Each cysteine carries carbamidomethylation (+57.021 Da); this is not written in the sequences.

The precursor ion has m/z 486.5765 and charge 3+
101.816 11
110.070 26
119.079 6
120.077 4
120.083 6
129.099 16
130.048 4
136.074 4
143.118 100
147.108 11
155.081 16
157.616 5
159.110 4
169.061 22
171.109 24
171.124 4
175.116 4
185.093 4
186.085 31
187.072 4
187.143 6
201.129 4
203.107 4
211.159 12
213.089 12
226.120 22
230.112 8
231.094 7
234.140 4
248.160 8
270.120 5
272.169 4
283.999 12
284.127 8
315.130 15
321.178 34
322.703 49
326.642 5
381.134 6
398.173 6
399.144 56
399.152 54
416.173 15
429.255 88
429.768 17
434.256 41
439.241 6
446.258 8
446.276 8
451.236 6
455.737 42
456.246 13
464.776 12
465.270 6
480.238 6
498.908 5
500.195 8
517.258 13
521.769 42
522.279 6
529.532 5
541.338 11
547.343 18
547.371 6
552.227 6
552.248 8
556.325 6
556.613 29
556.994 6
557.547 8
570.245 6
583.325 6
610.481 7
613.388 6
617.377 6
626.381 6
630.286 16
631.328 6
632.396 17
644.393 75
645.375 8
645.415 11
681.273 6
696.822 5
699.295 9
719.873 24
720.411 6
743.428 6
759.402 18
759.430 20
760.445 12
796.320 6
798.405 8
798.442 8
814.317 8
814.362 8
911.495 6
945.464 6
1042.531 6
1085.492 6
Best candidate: GQETPGEDPLLSSK
Estimated probability: 99%
Chemical formula: C61H100N16O25 | Calculated mass: 1456.7046 Da | Intensity explained: 42% | Backbone bonds with an ion: 12 of 13 | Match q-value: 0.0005 | Precursor neutral mass: 1456.708 Da | Order not shown by the fragments: G1-Q2
Ion assignments: y1 (147.108); y2 (234.140); y3 (321.178); y4 (434.256); y5 (547.343); y6 (644.393); y6++ (322.703); y7 (759.430); y9 (945.464); y10 (1042.531); y10++ (521.769); b2 (186.085); b3 (315.130); b4 (416.173); b6 (570.245); b7 (699.295); b8 (814.317); y1-H2O (129.099); y6-H2O (626.381); b2-NH3 (169.061); b4-H2O (398.173); b4-NH3 (399.152); b6-H2O (552.248); b7-H2O (681.273); b8-H2O (796.320); int(PGE) (284.127); int(PGED) (399.144); y10++ isotope (522.279); y7 isotope (760.445)

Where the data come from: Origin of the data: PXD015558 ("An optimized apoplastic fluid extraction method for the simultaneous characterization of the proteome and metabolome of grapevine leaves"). The sample is from Vitis vinifera. Apoplastic fluid from vacuum-infiltrated leaves; proteins precipitated with ammonium acetate in methanol, separated by 1D gel into two fractions, in-gel trypsin digestion; nanoLC425 Eksigent coupled to a TripleTOF 6600, search against NCBI Vitis vinifera. Sample conditions: material: leaf apoplastic fluid; extract: apoplastic proteins, methanol/ammonium acetate precipitated, in-gel trypsin digest. Protease: trypsin. The mass spectrometer was TripleTOF 6600.